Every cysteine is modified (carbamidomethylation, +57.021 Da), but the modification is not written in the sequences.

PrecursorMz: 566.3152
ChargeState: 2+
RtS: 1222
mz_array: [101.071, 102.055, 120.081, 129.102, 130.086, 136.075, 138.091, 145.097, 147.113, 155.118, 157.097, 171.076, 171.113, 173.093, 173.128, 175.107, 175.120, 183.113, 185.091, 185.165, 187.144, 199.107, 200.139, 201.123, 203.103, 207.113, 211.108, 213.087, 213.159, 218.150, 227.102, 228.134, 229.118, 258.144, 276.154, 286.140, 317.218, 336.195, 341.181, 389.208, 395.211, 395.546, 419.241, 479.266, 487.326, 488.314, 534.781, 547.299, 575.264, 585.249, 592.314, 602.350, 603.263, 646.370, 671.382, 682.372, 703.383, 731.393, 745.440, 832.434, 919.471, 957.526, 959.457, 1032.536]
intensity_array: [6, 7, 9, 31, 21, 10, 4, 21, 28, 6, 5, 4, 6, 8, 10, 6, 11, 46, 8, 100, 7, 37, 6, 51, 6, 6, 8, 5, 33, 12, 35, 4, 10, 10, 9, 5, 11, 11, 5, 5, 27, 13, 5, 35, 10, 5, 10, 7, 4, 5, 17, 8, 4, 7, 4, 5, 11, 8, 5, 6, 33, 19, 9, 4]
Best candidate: VLSTEDGLVAK
Confidence: almost certain
Runners-up: none close
Elemental formula: C49H86N12O18
Precursor mass error: -2.2 ppm
Intensity explained: 42%
Bond coverage: 8 of 10
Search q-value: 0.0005
Annotated peaks: 147.113 (y1+) | 218.150 (y2+) | 317.218 (y3+) | 487.326 (y5+) | 602.350 (y6+) | 731.393 (y7+) | 832.434 (y8+) | 919.471 (y9+) | 213.159 (b2+) | 129.102 (y1-H2O+) | 130.086 (y1-NH3+) | 200.139 (y2-H2O+) | 201.123 (y2-NH3+) | 185.165 (a2+) | 286.140 (internal DGL) | 102.055 (imm(E))

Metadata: The sample comes from Salmo salar. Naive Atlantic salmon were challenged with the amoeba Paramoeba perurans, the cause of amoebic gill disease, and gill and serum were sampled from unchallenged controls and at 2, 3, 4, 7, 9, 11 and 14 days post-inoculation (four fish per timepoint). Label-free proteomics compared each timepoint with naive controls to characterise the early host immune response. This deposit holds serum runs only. Conditions of this sample: material: blood serum. Proteolysis: trypsin. These are HCD spectra acquired on Q Exactive.